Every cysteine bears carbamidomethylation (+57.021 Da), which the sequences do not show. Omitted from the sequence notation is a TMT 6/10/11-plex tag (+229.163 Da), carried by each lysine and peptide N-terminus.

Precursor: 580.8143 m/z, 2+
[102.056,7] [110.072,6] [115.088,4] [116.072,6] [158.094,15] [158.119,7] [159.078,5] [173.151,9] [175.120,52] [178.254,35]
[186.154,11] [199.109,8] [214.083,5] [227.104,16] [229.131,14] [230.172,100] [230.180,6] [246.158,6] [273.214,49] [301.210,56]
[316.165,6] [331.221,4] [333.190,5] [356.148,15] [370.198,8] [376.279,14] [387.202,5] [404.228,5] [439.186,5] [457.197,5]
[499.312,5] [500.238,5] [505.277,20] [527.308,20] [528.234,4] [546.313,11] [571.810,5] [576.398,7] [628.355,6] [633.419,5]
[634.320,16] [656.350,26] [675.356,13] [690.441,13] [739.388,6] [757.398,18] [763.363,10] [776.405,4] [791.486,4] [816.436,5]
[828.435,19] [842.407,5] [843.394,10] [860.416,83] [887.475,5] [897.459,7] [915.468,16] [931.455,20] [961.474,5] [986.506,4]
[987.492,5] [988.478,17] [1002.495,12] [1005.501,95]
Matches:
1. APEETASAR [0.99]
Modifications: only the fixed ones; Monoisotopic mass: 1159.6036 Da; Precursor error: +9.0 ppm; Explained intensity: 66%; Backbone bonds with an ion: 8 of 8; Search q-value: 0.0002; Protein: Preprotein translocase subunit SecA (Dhaf_4853, B8G0B2); Protein positions: 211-219; Neutral mass: 1159.614 Da; Residues the ladder does not order: none
What each peak is:
102.056 imm(E)
158.094 y1-NH3
159.078 internal AS
175.120 y1
199.109 internal PE-CO
227.104 internal PE
229.131 y2-NH3
230.172 cleaved tag
246.158 y2
273.214 a1
301.210 b1
316.165 y3-NH3
333.190 y3
356.148 internal PEE
387.202 y4-NH3
404.228 y4
457.197 internal PEET
499.312 a3
505.277 y5
527.308 b3
528.234 internal PEETA
571.810 p-H2O^2+
628.355 a4
634.320 y6
656.350 b4
739.388 b5-H2O
757.398 b5
763.363 y7
828.435 b6
842.407 y8-H2O
843.394 y8-NH3
860.416 y8
887.475 a7
897.459 b7-H2O
915.468 b7
986.506 b8

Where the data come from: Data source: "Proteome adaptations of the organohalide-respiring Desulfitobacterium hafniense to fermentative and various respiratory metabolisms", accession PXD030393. The sample was obtained from Desulfitobacterium hafniense DCB-2. Sample conditions: strain: DCB-2; material: cells; extract: OFF-Gel peptide fraction; fraction: 02. Digestion protease: trypsin. The measurements used Orbitrap Fusion Lumos as the mass spectrometer and HCD for fragmentation.